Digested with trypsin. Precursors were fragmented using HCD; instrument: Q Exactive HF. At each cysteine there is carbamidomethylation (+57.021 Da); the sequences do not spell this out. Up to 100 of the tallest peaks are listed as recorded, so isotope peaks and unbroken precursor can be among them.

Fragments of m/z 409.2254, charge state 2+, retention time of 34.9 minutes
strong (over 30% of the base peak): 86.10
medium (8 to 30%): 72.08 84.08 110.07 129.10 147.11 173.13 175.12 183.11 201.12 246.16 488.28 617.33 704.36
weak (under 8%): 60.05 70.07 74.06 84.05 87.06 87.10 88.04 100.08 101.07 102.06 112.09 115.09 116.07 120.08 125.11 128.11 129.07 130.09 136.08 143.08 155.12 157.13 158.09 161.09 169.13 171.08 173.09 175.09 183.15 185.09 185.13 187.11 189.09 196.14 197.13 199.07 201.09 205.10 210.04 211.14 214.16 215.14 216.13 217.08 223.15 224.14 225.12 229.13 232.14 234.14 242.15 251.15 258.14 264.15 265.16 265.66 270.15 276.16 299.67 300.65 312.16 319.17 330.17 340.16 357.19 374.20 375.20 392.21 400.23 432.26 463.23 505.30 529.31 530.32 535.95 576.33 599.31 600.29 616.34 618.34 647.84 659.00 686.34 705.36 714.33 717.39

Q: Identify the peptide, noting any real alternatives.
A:
1) LSELEAR, firm

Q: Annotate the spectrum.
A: 175.12 [y1], 246.16 [y2], 375.20 [y3], 488.28 [y4], 617.33 [y5], 704.36 [y6], 201.12 [b2], 330.17 [b3], 158.09 [y1-NH3], 229.13 [y2-NH3], 357.19 [y3-H2O], 599.31 [y5-H2O], 600.29 [y5-NH3], 686.34 [y6-H2O], 183.11 [b2-H2O], 312.16 [b3-H2O], 173.13 [a2], 173.09 [internal-EA-CO], 189.09 [internal-SE-CO], 199.07 [internal-SE-H2O], 201.09 [internal-EA], 217.08 [internal-SE], 60.05 [imm S], 84.05 [imm E-H2O], 86.10 [imm L/I], 102.06 [imm E], 112.09 [imm R-NH3], 87.10 [imm L/I isotope], 618.34 [y5 isotope], 705.36 [y6 isotope]